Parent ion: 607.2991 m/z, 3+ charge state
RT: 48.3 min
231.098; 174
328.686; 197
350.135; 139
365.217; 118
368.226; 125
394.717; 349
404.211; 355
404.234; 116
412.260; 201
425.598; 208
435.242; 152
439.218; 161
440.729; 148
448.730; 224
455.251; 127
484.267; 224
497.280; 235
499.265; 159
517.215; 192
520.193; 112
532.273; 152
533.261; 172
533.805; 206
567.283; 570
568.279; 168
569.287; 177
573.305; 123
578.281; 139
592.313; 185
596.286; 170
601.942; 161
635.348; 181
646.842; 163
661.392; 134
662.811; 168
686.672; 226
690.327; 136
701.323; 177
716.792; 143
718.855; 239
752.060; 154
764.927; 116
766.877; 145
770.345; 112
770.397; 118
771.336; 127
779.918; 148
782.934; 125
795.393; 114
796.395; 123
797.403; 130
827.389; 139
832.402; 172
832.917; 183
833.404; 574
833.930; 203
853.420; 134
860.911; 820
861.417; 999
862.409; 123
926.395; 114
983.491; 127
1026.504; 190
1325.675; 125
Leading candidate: VGDILHNFEEVYGEAK
Reliability: good
Modifications: none
Molecular formula: C82H122N20O27
Calculated mass: 1818.8788 Da
Explained intensity: 27%
Cleavages seen: 7 of 15
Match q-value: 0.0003
Protein: Adenylosuccinate synthetase (purA, A0A076J5F3)
Residues: 148-163
Order taken from the database: D3-H6, N7-F8, E10-V11, G13-K16
Labelled peaks: 404.211 y4 | 448.730 b8^2 | 567.283 y5 | 635.348 b6 | 795.393 y7 | 832.402 y14^2 | 860.911 y15^2 | 861.417 y15^2 13C

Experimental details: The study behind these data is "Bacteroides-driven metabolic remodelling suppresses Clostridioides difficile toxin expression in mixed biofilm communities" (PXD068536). The biological material was derived from Phocaeicola dorei CL02T00C15. Sample details: strain: CL02T00C15; medium: SAB+ broth. Peptides were generated by digestion with trypsin. The measurements were made on timsTOF Pro.